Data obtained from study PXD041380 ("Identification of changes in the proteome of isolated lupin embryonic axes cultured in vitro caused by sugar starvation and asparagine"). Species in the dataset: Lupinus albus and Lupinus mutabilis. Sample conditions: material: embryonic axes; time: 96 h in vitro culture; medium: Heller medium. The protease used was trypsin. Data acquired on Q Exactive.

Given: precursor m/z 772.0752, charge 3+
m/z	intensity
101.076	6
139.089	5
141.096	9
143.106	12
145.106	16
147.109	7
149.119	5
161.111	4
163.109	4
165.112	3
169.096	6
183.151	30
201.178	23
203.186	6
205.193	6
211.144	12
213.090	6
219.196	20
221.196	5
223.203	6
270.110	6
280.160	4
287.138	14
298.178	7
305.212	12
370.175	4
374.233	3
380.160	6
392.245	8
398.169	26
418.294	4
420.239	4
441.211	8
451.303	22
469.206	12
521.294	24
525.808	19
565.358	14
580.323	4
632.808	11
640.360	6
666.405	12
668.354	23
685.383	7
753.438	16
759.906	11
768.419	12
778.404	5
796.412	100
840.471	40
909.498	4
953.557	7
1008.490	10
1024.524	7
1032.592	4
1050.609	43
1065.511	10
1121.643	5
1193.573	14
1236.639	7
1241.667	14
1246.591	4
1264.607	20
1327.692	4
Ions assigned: {"565.358": "y2 +NK[iTRAQ8plex]", "666.405": "y3 +T", "753.438": "y4 +S", "840.471": "y5 +S", "953.557": "y6 +I", "1050.609": "y7 +P", "525.808": "y7++", "1121.643": "y8 +A", "759.906": "y12++", "392.245": "b1 +[iTRAQ8plex]-S", "668.354": "b3 +EF", "796.412": "b4 +Q", "1008.490": "b6 +PN[Deamidated]", "1065.511": "b7 +G", "1193.573": "b8 +Q", "1264.607": "b9 +A", "1032.592": "y7-H2O", "778.404": "b4-H2O", "1246.591": "b9-H2O", "640.360": "a3", "768.419": "a4", "169.096": "internal AP", "183.151": "internal PI-CO", "211.144": "internal PI", "270.110": "internal PN[Deamidated]G", "398.169": "internal QPN[Deamidated]G", "469.206": "internal PN[Deamidated]GQA", "305.212": "tag ion"}
Rank 1: [iTRAQ8plex]-SEFQPN[Deamidated]GQAPISSTNK[iTRAQ8plex]
Reliability: 95%
Runners-up: -
Chemical formula: C86[13C]14H160N26[15N]2O34
Mass error: -1.1 ppm
Matched intensity: 61%
Residues whose order the peaks leave open: E2-F3, P5-N6, N15-K16